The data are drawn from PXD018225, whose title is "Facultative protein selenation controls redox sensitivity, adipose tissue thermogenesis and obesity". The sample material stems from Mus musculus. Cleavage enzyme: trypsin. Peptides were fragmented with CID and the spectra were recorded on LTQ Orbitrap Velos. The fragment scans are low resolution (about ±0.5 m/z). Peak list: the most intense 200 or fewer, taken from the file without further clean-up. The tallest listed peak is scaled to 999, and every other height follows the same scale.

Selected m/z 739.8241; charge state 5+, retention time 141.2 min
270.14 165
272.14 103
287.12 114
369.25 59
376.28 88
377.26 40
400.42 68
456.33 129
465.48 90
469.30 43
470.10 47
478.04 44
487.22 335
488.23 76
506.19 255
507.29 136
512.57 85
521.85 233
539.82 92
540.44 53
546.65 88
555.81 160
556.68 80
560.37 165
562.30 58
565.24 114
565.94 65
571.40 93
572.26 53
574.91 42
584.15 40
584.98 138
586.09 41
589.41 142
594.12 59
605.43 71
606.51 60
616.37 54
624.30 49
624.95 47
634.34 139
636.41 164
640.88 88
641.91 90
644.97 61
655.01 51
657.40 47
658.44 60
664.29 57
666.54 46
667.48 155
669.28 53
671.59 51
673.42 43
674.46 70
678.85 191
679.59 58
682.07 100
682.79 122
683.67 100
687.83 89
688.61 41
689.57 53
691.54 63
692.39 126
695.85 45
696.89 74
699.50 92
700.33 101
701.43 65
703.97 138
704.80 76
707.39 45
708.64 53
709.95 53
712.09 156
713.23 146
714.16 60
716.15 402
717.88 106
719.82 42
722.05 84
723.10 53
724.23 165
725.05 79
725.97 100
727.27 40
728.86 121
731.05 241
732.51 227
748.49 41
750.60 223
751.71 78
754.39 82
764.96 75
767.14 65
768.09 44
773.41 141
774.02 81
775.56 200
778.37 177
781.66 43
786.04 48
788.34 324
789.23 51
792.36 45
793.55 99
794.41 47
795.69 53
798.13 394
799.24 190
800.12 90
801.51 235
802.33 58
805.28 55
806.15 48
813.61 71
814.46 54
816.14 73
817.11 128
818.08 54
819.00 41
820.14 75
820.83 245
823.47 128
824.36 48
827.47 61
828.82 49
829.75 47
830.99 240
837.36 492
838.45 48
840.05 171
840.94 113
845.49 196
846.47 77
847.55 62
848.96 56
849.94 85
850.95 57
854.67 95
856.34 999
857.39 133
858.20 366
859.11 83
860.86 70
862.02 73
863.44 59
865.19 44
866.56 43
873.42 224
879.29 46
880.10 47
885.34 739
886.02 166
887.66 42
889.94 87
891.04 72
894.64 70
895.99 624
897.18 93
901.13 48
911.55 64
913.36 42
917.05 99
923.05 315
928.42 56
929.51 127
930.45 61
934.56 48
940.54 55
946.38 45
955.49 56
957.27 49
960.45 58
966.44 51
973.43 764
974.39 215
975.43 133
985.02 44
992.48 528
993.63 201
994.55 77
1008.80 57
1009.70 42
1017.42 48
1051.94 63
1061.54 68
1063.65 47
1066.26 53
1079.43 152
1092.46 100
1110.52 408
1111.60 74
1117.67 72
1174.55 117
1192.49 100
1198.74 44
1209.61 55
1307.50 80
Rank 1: [TMT6plex]-DLLQTELSGFLDVQK[TMT6plex]DADAVDK[TMT6plex]VMK[TMT6plex] - 99%
Modifications: a TMT 6/10/11-plex tag on the N-terminus, a TMT 6/10/11-plex tag on K15, a TMT 6/10/11-plex tag on K22 and a TMT 6/10/11-plex tag on K25
Elemental formula: C153[13C]16H280N34[15N]4O50S
Share of listed intensity explained: 16%
Bonds covered: 9 of 24
Taxon: Mus musculus
Stretches of unproven order: D1-L3, T5-E6, L11-V13, Q14-M24
Explained peaks:
* 376.28 = y1
* 571.40 = b3
* 589.41 = y6 2+ or y3-NH3
* 699.50 = b4
* 788.34 = y15 3+
* 830.99 = b13 2+
* 837.36 = y16 3+
* 856.34 = y17 3+
* 885.34 = y18 3+
* 923.05 = y19 3+
* 929.51 = b6
* 930.45 = b6 isotope